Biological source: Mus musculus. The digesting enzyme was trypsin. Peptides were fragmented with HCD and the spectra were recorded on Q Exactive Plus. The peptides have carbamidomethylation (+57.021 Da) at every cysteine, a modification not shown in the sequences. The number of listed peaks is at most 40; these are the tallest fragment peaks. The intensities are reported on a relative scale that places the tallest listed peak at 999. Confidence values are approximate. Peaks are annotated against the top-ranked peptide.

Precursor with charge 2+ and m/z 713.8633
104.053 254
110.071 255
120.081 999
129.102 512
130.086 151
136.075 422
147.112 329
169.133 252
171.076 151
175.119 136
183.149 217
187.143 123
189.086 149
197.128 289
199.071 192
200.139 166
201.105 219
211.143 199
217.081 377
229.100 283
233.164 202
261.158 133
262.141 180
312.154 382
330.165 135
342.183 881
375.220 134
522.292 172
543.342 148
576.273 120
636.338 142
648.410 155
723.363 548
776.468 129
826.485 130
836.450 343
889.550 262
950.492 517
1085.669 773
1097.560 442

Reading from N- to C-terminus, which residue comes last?
That is lysine (K).

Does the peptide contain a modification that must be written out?
Yes. On the peptide: deamidation on N1.

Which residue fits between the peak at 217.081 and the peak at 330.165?
They sit 113.084 apart, and that matches leucine or isoleucine (L/I) (residue mass 113.084).

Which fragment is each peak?
147.112 y1
262.141 y2
375.220 y3
522.292 y4
636.338 y5
723.363 y6
836.450 y7
950.492 y8
1097.560 y9
217.081 b2
330.165 b3
129.102 y1-H2O
130.086 y1-NH3
199.071 b2-H2O
312.154 b3-H2O
189.086 a2
233.164 int LF-CO
261.158 int LF
120.081 imm(F)

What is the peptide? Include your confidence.
N[Deamidated]TLFNLSNFLDK
Conf.: 98%

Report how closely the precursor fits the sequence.
The error is -1.4 ppm, given a calculated m/z of 713.8643.

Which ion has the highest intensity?
Assignment for m/z 120.081: imm(F), i.e. the immonium ion of phenylalanine.